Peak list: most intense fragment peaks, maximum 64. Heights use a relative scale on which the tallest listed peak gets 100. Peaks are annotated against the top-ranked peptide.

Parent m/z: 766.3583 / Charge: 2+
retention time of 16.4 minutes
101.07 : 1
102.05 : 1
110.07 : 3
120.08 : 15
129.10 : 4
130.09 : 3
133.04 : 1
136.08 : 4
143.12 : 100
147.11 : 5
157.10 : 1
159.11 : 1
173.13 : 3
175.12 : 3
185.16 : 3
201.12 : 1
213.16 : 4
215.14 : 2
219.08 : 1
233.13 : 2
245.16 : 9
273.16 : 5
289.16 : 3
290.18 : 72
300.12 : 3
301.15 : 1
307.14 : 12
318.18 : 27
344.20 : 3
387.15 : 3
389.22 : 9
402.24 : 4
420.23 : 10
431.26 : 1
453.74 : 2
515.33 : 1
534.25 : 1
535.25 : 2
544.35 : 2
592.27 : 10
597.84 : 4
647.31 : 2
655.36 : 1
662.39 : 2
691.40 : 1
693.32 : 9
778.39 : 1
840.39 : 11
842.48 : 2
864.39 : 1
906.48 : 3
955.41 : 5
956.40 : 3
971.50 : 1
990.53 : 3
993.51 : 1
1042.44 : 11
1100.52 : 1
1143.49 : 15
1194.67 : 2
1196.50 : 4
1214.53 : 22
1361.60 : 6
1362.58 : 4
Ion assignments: y1 at 147.11, y2 at 307.14, y3 at 420.23, y4 at 535.25, y5 at 592.27, y6 at 693.32, y7 at 840.39, y8 at 955.41, y9 at 1042.44, y10 at 1143.49, y11 at 1214.53, y12 at 1361.60, b2 at 318.18, b3 at 389.22, y1-H2O at 129.10, y1-NH3 at 130.09, a1 at 143.12, a2 at 290.18, F immonium at 120.08, C(cam) immonium at 133.04
Leading candidate: (+57.02)-LFATSDFTGDLC(+57.02)K
Chance of being right: 0.80
Measured neutral mass: 1530.702 Da

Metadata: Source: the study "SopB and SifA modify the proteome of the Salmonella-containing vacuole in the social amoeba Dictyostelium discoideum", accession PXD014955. Species listed for the study: Dictyostelium discoideum and Salmonella enterica subsp. enterica serovar Typhimurium str. 14028S. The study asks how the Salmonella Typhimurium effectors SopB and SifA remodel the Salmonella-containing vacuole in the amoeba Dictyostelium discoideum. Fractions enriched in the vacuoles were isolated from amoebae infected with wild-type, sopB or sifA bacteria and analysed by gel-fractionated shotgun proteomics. Sample details: fraction: gel slice 2. Proteins were proteolysed with trypsin. Acquisition: HCD on Q Exactive.